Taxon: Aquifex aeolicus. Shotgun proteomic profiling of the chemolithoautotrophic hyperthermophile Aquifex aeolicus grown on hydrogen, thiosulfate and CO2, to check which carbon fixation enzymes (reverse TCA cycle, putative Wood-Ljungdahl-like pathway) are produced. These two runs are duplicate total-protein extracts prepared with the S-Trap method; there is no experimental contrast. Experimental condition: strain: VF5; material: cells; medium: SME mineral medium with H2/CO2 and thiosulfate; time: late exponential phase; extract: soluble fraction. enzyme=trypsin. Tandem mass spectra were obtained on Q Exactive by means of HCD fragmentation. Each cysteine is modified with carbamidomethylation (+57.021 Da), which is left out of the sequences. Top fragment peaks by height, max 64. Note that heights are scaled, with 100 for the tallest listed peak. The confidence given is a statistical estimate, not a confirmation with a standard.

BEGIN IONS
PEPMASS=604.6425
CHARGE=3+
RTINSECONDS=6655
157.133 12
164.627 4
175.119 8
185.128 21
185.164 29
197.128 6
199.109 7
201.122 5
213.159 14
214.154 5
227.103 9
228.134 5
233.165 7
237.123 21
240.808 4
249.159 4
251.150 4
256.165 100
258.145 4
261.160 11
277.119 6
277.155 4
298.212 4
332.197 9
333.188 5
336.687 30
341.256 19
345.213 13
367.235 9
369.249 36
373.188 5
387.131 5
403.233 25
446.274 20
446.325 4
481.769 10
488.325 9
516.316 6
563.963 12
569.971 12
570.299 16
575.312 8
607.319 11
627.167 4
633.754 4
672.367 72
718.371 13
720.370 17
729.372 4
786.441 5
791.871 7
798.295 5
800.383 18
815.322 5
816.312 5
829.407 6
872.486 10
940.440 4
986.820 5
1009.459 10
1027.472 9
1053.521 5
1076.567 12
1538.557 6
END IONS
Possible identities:
#1 LVCPEHGFSIPELSAR - 0.99
Precursor mass error: +1.1 ppm | Bonds covered: 11 of 15 | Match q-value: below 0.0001 | From protein: UvrABC system protein A (uvrA, O66911) | Residues: 249-264 | Protein's organism: Aquifex aeolicus | Measured neutral mass: 1810.906 Da
Interpreted peaks: y1 = 175.119 | a2 = 185.164 | b2 = 213.159 | y3 = 333.188 | y6++ = 336.687 | b3 = 373.188 | CPE internal = 387.131 | y4 = 446.274 | y5 = 575.312 | y11++ = 607.319 | y6 = 672.367 | y13++ = 720.370 | y14-NH3++ = 791.871 | y14++ = 800.383 | y8 = 872.486 | b8 = 940.440 | b9-H2O = 1009.459 | b9 = 1027.472 | y10 = 1076.567